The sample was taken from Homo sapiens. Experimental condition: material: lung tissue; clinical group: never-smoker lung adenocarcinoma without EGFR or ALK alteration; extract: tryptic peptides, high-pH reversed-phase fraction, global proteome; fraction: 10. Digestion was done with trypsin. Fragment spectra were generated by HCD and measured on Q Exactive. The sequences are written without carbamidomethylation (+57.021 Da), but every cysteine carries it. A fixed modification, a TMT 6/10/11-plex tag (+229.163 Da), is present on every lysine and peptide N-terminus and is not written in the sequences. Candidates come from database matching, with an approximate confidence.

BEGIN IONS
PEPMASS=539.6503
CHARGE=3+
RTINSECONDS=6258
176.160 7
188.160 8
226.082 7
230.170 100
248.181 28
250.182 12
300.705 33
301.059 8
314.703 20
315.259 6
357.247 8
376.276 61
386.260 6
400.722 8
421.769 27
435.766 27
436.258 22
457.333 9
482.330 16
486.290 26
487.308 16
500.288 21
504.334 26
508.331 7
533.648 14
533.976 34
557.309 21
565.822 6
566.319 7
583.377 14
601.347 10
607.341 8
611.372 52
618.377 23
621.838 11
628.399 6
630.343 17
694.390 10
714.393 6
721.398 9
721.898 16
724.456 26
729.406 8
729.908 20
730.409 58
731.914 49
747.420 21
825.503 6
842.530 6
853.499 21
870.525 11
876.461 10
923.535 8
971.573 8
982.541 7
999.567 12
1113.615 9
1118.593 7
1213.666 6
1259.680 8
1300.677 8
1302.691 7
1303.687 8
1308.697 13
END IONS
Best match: LREIEENQK (99%)
Mods: only the fixed ones | Calculated monoisotopic mass: 1615.9299 Da | Error: -0.5 ppm | Bonds covered: 7 of 8 | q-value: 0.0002 | Source protein: Structural maintenance of chromosomes protein 1A (SMC1A, Q14683) | Neutral mass: 1615.929 Da
Fragment assignments: whole tag at 230.170; b2^2+ at 250.182; b3^2+ at 314.703; a1 at 315.259; y1 at 376.276; b5^2+ at 435.766; b2-17 at 482.330; y2-17 at 487.308; b6^2+ at 500.288; y2 at 504.334; precursor-18^3+ at 533.648; precursor-17^3+ at 533.976; b7^2+ at 557.309; y3-17 at 601.347; b3-17 at 611.372; y3 at 618.377; b3 at 628.399; b4-17 at 724.456; y4-18 at 729.406; y4 at 747.420; a5 at 842.530; b5-17 at 853.499; b5 at 870.525; y5 at 876.461; a6 at 971.573; b6-17 at 982.541; b6 at 999.567; b7 at 1113.615; y7 at 1118.593